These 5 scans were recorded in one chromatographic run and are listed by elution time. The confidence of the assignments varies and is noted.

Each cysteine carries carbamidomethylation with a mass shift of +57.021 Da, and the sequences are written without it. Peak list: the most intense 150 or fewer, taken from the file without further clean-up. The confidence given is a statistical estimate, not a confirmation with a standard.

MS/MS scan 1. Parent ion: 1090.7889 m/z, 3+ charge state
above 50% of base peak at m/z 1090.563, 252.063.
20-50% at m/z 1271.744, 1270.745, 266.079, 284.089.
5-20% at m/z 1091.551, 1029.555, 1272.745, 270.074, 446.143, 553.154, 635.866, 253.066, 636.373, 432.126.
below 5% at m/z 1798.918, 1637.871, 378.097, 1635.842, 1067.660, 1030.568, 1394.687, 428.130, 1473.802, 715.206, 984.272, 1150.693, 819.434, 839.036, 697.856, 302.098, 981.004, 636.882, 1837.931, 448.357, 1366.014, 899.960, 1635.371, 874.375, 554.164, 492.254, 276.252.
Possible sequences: not identified

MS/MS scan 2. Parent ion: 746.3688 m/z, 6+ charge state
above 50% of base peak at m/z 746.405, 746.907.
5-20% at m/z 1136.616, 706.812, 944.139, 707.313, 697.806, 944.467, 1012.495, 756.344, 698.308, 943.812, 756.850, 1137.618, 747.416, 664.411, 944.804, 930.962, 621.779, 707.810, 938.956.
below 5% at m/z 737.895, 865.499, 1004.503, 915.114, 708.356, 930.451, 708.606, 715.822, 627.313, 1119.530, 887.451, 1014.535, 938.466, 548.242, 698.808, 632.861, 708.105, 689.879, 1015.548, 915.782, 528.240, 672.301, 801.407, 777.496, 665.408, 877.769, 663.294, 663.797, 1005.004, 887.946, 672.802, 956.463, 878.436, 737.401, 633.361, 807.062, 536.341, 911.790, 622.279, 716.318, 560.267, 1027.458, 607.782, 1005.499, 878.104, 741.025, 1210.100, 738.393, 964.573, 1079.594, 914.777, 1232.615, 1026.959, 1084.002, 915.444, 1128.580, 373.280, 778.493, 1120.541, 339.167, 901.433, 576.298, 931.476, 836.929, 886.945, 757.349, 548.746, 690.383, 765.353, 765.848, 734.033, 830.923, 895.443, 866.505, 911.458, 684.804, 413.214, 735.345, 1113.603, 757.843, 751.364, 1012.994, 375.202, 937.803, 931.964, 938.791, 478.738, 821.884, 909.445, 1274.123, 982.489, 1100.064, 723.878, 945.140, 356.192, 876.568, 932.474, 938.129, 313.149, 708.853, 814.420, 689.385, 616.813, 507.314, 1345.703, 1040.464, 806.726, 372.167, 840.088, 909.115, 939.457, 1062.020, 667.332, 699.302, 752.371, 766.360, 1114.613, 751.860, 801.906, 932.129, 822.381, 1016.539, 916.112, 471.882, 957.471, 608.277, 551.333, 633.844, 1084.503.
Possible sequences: no peptide assigned

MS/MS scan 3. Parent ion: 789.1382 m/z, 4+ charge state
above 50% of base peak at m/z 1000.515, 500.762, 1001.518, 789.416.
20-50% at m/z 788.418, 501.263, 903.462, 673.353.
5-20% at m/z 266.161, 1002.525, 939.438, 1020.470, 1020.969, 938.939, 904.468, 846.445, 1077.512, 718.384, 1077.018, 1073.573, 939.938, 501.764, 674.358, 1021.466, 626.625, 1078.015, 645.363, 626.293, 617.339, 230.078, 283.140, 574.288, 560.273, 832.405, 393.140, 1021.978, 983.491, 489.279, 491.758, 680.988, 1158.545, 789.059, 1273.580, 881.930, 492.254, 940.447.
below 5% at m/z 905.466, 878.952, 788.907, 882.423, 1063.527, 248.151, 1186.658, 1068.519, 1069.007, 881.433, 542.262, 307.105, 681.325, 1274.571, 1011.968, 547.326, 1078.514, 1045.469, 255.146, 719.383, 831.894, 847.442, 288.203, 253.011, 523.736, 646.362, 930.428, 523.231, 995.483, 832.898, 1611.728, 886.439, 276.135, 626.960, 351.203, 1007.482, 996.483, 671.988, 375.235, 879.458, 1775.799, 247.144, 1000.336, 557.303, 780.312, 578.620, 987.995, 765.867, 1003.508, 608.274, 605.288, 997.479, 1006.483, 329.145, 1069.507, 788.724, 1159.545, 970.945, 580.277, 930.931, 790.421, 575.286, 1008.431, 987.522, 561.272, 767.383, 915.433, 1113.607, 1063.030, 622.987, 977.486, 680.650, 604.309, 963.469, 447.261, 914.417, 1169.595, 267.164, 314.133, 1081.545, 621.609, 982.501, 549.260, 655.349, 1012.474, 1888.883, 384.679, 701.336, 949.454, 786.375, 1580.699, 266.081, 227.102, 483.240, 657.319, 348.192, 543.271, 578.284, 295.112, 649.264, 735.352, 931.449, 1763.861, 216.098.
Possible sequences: none found

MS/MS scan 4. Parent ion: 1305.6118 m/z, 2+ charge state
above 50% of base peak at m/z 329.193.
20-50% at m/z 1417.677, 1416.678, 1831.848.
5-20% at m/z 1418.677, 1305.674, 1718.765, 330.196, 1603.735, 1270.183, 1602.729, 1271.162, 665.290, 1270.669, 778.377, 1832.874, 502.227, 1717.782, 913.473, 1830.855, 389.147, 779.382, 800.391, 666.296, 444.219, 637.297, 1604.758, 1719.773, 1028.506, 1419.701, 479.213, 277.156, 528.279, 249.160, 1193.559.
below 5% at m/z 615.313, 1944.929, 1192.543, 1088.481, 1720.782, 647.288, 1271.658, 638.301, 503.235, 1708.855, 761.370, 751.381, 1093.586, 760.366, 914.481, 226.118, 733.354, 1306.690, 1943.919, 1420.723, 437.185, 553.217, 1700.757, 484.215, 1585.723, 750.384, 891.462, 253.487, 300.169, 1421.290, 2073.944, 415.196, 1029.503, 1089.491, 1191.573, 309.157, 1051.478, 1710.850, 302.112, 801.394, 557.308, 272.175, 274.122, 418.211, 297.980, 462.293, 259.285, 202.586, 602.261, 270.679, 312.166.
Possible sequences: no reliable match

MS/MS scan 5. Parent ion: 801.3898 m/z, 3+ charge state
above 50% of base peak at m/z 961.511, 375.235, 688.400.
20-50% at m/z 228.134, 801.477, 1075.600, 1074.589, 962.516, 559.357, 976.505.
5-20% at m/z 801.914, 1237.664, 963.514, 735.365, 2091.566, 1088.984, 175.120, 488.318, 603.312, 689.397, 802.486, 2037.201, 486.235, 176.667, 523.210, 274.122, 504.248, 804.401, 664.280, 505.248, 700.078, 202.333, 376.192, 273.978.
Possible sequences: no reliable match

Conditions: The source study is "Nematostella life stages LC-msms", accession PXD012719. The sample was prepared from Nematostella vectensis. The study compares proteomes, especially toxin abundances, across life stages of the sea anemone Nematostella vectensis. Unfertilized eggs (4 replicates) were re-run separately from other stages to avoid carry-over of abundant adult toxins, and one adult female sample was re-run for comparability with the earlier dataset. The peptides come from proteins digested with trypsin. Peptides were fragmented with HCD and the spectra were recorded on Q Exactive.